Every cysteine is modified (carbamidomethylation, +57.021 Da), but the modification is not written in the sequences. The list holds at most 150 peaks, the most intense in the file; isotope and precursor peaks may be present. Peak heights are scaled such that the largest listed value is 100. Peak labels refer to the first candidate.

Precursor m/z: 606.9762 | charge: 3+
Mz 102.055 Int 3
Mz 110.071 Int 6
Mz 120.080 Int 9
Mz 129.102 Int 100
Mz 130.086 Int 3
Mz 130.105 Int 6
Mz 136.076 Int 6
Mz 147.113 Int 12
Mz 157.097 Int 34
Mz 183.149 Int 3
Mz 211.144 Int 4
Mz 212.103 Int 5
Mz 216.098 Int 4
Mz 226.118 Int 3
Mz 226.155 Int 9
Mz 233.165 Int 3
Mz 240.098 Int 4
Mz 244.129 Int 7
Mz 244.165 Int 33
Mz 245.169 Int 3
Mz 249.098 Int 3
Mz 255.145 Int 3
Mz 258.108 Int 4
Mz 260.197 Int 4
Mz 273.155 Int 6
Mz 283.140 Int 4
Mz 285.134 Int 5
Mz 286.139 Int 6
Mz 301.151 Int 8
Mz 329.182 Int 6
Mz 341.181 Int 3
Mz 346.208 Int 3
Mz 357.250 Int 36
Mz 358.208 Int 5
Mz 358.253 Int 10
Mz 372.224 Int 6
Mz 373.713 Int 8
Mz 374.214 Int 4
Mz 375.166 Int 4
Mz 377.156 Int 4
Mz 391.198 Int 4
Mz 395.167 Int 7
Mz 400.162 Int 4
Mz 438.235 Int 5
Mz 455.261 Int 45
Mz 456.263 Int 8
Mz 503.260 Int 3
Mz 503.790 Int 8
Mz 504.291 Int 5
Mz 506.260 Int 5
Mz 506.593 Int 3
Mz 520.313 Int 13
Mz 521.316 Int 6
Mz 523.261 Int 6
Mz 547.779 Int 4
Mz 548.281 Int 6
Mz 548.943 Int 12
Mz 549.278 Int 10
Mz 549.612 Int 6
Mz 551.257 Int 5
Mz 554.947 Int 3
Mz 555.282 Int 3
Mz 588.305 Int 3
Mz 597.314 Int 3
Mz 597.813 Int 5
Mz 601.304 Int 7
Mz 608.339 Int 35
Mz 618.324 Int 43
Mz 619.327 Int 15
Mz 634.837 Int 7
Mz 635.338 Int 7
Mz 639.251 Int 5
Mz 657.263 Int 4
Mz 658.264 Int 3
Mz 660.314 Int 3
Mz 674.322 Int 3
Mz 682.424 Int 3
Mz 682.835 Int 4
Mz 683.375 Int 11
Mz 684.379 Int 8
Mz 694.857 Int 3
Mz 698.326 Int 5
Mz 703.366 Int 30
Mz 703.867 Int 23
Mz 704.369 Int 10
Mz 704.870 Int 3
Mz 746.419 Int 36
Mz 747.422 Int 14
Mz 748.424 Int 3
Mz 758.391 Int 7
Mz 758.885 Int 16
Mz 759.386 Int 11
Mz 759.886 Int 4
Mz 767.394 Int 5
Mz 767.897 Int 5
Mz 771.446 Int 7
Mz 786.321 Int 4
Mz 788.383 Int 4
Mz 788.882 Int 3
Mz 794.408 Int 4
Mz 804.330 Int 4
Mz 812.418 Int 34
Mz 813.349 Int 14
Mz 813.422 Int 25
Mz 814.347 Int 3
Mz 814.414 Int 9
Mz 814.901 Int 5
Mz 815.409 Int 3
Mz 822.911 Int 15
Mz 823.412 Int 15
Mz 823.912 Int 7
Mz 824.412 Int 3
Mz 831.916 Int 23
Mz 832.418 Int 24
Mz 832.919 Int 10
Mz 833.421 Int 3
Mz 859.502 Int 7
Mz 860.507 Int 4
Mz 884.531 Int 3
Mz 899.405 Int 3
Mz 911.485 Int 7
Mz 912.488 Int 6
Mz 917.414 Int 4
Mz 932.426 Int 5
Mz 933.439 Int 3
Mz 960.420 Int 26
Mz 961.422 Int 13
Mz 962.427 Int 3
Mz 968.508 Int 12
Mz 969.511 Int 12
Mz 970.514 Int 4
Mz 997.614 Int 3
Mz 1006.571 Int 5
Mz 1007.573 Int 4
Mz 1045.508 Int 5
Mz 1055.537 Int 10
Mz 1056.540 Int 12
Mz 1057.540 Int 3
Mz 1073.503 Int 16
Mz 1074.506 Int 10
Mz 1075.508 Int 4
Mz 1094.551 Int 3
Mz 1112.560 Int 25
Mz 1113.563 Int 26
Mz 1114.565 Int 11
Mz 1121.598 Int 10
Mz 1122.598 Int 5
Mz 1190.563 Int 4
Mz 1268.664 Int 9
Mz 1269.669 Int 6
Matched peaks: 147.113 is y1+ +K | 244.165 is y2+ +P | 358.208 is y3+ +N | 455.261 is y4+ +P | 618.324 is y5+ +Y | 746.419 is y6+ +K | 373.713 is y6++ | 859.502 is y7+ +I | 1006.571 is y8+ +F | 503.790 is y8++ | 1121.598 is y9+ +D | 1268.664 is y10+ +F | 634.837 is y10++ | 703.366 is y11++ +H | 767.394 is y12++ +Q | 831.916 is y13++ +E | 554.947 is y13+++ | 157.097 is b2+ +GV | 286.139 is b3+ +E | 551.257 is b5+ +QH | 698.326 is b6+ +F | 813.349 is b7+ +D | 960.420 is b8+ +F | 1073.503 is b9+ +I | 601.304 is b10++ +K | 682.835 is b11++ +Y | 788.383 is b13++ +PN | 130.086 is y1-NH3+ | 226.155 is y2-H2O+ | 341.181 is y3-NH3+ | 438.235 is y4-NH3+ | 301.151 is y5-NH3++ | 694.857 is y11-NH3++ | 758.391 is y12-H2O++ | 758.885 is y12-NH3++ | 822.911 is y13-H2O++ | 674.322 is b11-NH3++ | 129.102 is a2+ | 523.261 is a5+ | 932.426 is a8+ | 1045.508 is a9+ | 212.103 is internal PN | 240.098 is internal EQ-H2O | 258.108 is internal EQ | 285.134 is internal HF | 375.166 is internal YPN | 377.156 is internal EQH-H2O | 395.167 is internal EQH | 400.162 is internal HFD | 503.260 is internal KYPN | 102.055 is immonium E | 110.071 is immonium H | 120.080 is immonium F | 136.076 is immonium Y | 130.105 is a2+ M+1 | 245.169 is y2+ M+1 | 374.214 is y6++ M+1 | 456.263 is y4+ M+1 | 504.291 is y8++ M+1 | 555.282 is y13+++ M+1 | 619.327 is y5+ M+1 | 635.338 is y10++ M+1 | 703.867 is y11++ M+1 | 704.369 is y11++ M+2 | 704.870 is y11++ M+3 | 747.422 is y6+ M+1 | 748.424 is y6+ M+2 | 759.386 is y12-NH3++ M+1 | 759.886 is y12-NH3++ M+2 | 767.897 is y12++ M+1 | 788.882 is b13++ M+1 | 814.347 is b7+ M+1 | 823.412 is y13-H2O++ M+1 | 823.912 is y13-H2O++ M+2 | 824.412 is y13-H2O++ M+3 | 832.418 is y13++ M+1 | 832.919 is y13++ M+2 | 833.421 is y13++ M+3 | 860.507 is y7+ M+1 | 961.422 is b8+ M+1 | 962.427 is b8+ M+2 | 1007.573 is y8+ M+1 | 1074.506 is b9+ M+1 | 1075.508 is b9+ M+2 | 1122.598 is y9+ M+1 | 1269.669 is y10+ M+1
Suggested sequence: GVEQHFDFIKYPNPK - confident, 99%
PTMs: none
Molecular formula: C86H123N21O23
Precursor mass error: -1.8 ppm
Cleavages seen: 13 of 14
Neutral mass: 1817.907 Da
Order not fixed by the main ion series: G1-V2
Probable co-eluting peptide: SQLIVNGNVIR, charge 2, m/z 606.85; its peaks: 216.098 is b2+ | 329.182 is b3+ | 771.446 is y7+ | 884.531 is y8+ | 997.614 is y9+

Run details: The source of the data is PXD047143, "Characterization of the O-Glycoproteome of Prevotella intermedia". Species sampled: Prevotella intermedia ATCC 25611 = DSM 20706. Sample details: strain: ATCC 25611. Protease: trypsin. Acquisition was done on Orbitrap Fusion Lumos.